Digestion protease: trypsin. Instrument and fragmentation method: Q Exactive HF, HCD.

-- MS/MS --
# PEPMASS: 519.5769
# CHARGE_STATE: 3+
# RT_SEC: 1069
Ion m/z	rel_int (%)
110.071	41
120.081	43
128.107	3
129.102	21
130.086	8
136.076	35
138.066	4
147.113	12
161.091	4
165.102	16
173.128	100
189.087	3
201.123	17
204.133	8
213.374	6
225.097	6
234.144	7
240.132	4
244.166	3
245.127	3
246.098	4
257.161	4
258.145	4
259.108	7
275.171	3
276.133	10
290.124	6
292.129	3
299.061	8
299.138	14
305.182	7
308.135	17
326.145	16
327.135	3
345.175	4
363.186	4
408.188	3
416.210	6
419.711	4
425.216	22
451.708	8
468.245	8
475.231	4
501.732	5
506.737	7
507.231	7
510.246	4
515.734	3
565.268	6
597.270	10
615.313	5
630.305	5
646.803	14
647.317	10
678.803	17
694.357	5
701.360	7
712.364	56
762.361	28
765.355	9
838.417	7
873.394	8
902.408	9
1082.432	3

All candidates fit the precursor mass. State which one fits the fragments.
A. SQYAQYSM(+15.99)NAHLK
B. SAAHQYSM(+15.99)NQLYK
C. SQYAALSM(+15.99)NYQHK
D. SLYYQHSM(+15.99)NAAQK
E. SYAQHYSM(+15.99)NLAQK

The answer is SLYYQHSM(+15.99)NAAQK, option D. Ion matches (b and y): 1 for A, 1 for B, 2 for C, 9 for D and 2 for E.

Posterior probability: 99%
Annotation:
173.128 a2
110.071 immonium H
136.076 immonium Y
129.102 y1-H2O
201.123 b2
678.803 y11 2+
646.803 y11-CH4SO 2+
147.113 y1
597.270 y10 2+
765.355 y7
902.408 y8
130.086 y1-NH3
451.708 y8 2+
838.417 y8-CH4SO
507.231 y9-NH3 2+
506.737 y9-H2O 2+
701.360 y7-CH4SO
565.268 y10-CH4SO 2+
419.711 y8-CH4SO 2+
258.145 y2-NH3
257.161 y2-H2O
275.171 y2
515.734 y9 2+